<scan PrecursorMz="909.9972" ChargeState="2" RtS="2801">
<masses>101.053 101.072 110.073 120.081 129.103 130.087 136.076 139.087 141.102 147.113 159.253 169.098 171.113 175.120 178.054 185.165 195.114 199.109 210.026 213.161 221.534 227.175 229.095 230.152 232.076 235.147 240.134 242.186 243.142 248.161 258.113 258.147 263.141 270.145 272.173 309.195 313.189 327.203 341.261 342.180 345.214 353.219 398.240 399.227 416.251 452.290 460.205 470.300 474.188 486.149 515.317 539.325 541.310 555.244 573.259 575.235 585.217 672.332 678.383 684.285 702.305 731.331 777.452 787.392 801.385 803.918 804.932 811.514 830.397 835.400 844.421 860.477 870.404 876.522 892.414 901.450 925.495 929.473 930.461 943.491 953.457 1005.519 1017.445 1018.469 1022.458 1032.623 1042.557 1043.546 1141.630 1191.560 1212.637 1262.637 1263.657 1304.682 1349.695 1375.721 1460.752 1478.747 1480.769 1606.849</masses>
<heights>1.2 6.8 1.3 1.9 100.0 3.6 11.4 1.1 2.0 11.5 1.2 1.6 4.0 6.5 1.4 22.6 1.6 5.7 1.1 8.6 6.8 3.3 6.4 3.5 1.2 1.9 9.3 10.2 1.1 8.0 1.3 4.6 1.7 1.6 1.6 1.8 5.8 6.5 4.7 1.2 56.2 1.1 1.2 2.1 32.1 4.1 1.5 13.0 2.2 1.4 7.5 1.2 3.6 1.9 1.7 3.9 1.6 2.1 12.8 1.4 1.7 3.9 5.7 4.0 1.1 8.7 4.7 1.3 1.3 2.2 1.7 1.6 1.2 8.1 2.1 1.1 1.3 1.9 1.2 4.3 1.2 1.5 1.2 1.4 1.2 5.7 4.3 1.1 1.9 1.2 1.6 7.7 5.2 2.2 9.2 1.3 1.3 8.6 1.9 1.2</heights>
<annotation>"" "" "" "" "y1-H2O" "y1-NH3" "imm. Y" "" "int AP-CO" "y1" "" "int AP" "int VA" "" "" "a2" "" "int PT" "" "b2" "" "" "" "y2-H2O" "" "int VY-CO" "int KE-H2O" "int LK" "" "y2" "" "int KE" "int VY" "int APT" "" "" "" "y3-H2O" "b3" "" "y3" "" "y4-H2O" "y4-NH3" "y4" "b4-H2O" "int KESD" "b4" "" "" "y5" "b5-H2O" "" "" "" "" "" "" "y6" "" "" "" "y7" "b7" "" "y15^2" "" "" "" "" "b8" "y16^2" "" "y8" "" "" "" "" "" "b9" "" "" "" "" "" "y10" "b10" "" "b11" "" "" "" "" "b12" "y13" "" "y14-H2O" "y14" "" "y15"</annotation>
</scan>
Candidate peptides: {"VLKESDDGVVVYVAPTK": "99%"}
Molecular formula: C82H135N19O27 | Calculated mass: 1817.9775 Da | Protein match: Probable ATP-dependent RNA helicase DDX60 (DDX60, Q8IY21) | Residues: 802-818 | Taxon: Homo sapiens | Observed mass: 1817.980 Da

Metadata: The sample originates from Homo sapiens. Conditions of this sample: material: colon tissue; method: LC-MS/MS, Q Exactive HF. The protease used was trypsin. Fragmentation was carried out by HCD.